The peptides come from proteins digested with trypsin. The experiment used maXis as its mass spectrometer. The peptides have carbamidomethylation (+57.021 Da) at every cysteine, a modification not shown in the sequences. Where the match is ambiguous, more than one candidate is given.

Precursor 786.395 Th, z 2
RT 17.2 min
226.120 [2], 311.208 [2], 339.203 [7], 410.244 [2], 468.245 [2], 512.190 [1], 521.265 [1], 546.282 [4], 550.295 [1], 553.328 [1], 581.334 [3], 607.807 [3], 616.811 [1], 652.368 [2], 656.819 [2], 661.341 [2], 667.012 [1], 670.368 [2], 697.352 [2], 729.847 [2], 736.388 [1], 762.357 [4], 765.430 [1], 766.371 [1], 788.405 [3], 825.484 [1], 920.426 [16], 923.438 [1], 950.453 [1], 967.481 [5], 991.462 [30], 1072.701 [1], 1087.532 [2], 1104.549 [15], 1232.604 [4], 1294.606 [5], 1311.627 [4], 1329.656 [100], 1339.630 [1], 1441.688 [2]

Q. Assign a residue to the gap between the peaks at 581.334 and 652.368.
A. Gap 71.034: alanine (A), residue mass 71.037.

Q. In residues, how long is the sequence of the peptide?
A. Residue count: 14.

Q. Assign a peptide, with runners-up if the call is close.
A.
1. LEPQIASASEYAHR - 99%

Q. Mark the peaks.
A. y12 at 1329.66, y9 at 991.46, y8 at 920.43, y10 at 1104.55, internal PQI at 339.20, y4 at 546.28, y6 at 762.36, y11 at 1232.60, b5 at 581.33, y11-H2O++ at 607.81, y12-NH3++ at 656.82, y13-NH3 at 1441.69, y13++ at 729.85, internal PQIA at 410.24, b6 at 652.37, internal PQ at 226.12, b4 at 468.25, y10-NH3 at 1087.53, y11++ at 616.81

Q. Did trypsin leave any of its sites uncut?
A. It has none.

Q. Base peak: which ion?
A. At m/z 1329.656: y12, corresponding to the last 12 residues (PQIASASEYAHR), charge 1+.

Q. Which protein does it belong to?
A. Perilipin-3 (PLIN3, O60664), residues 85 to 98.